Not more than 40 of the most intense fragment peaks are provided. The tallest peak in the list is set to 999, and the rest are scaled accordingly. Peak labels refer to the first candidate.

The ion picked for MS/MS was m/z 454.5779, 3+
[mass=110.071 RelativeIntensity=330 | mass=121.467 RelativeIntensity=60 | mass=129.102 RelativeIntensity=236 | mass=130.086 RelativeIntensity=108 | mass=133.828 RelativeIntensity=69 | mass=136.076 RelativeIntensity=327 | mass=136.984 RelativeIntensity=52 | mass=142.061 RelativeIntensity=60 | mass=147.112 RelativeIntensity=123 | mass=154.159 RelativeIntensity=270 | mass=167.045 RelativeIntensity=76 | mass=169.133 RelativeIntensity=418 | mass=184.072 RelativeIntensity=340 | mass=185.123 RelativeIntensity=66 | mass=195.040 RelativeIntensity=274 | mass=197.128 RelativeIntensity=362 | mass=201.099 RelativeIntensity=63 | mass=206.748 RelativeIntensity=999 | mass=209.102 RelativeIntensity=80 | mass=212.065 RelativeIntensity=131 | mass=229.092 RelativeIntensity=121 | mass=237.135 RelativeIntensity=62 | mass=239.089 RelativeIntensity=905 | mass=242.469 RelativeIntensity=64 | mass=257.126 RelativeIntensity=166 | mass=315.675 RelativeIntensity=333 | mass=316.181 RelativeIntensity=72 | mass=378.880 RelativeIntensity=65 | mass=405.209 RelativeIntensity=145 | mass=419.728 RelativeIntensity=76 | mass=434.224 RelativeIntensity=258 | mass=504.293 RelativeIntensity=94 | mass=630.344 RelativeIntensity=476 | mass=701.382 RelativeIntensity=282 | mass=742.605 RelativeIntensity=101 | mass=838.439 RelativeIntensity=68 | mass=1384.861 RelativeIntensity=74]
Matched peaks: immonium H (110.071) | y1-18 (129.102) | y1-17 (130.086) | y1 (147.112) | a2 (201.099) | y4-17^2+ (209.102) | b2-17 (212.065) | b2 (229.092) | y6^2+ (315.675) | y8^2+ (419.728) | y4 (434.224) | internal-PVVHA (504.293) | y6 (630.344) | y7 (701.382) | y8 (838.439)
Candidate peptides: {"NNPVVHAPVGTEK": "almost certain, 99%"}
Formula: C59H96N18O19
Theoretical neutral mass: 1360.7099 Da
Error: +1.4 ppm
Intensity explained: 36%
Bonds covered: 6 of 12
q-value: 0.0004
Protein match: Large ribosomal subunit protein uL1 (rpl1, Q8TZJ9)
Residues: 159-171

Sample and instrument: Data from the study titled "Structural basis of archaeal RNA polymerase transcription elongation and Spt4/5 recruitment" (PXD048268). The sample was sourced from Pyrococcus furiosus. Protein cleavage by trypsin. What were the spectra measured on? Q Exactive HF.